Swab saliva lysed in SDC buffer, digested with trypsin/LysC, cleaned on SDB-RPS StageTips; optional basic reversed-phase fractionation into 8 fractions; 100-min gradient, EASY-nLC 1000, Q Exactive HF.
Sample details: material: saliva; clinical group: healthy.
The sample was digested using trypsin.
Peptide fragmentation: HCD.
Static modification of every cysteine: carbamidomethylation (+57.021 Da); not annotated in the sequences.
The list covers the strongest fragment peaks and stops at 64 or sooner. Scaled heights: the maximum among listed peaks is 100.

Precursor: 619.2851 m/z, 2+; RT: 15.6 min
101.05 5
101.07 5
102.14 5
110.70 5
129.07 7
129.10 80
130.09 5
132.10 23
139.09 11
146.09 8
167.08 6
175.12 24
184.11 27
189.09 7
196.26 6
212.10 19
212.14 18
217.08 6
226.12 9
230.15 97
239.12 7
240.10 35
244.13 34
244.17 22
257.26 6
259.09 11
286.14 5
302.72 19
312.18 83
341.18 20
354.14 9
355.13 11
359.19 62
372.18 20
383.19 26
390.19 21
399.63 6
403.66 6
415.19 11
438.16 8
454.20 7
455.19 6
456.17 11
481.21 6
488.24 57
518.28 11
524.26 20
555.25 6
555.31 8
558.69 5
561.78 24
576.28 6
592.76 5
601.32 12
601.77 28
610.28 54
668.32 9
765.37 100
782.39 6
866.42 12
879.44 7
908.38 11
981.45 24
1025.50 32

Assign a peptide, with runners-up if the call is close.
QQDTPGSPDHR (near certain)

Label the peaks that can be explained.
765.37 = y7, 312.18 = y2, 610.28 = prec-H2O(2+), 240.10 = b2-NH3, 383.19 = y7(2+), 981.45 = y9, 175.12 = y1, 524.26 = y4, 866.42 = y8, 456.17 = b4-NH3, 355.13 = b3-NH3, 908.38 = b9-H2O, 668.32 = y6, 354.14 = b3-H2O, 239.12 = b2-H2O, 454.20 = int PGSPD, 455.19 = b4-H2O, 555.25 = y10(2+), 101.07 = a1

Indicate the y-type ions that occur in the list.
y1, y2, y4, y6, y7, y8, y9 and y10.

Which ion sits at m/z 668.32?
m/z 668.32, ion y6, the last 6 residues (GSPDHR), charge 1+.